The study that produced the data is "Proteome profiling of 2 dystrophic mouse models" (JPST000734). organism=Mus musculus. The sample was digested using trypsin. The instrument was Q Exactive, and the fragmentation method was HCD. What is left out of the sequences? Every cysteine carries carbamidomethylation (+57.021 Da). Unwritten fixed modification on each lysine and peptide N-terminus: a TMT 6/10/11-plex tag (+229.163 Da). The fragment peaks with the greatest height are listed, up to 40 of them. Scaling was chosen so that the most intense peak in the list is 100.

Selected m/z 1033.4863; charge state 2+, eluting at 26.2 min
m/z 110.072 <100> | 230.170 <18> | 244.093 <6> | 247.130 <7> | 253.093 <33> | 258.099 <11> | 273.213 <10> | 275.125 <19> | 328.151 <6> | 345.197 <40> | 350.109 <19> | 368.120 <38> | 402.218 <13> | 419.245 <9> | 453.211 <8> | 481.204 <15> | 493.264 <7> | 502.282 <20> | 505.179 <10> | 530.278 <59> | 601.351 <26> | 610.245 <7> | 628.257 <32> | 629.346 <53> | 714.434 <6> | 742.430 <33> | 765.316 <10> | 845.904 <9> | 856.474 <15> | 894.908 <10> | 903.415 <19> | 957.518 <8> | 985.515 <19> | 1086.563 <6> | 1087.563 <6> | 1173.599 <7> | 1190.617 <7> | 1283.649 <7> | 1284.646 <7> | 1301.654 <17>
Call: DGQVINETSQHHDDLE
Conf.: 99%
PTMs: only the fixed ones; Calculated monoisotopic mass: 2064.9551 Da; Precursor error: +1.4 ppm; Bond coverage: 13 of 15; From protein: Vimentin (Vim, P20152); Observed mass: 2064.958 Da; Residues the ladder does not order: H12-D13, L15-E16
Fragment assignments: 110.072: imm. H | 530.278: b3 | 629.346: b4 | 345.197: b1 | 368.120: internal-HDD | 742.430: b5 | 253.093: internal-HD | 628.257: y5 | 601.351: a4 | 502.282: a3 | 275.125: internal-HH | 903.415: b14++ | 985.515: b7 | 230.170: cleaved tag | 1301.654: b10 | 481.204: internal-HDDL | 856.474: b6 | 402.218: b2 | 765.316: y6 | 505.179: internal-HHDD | 894.908: b14-NH3++ | 845.904: b13++ | 957.518: a7 | 1173.599: b9 | 247.130: internal-HH-CO | 1284.646: b10-H2O M+1 | 1283.649: b10-H2O | 610.245: y5-H2O | 1087.563: b8 M+1 | 714.434: a5 | 1086.563: b8 | 244.093: internal-NE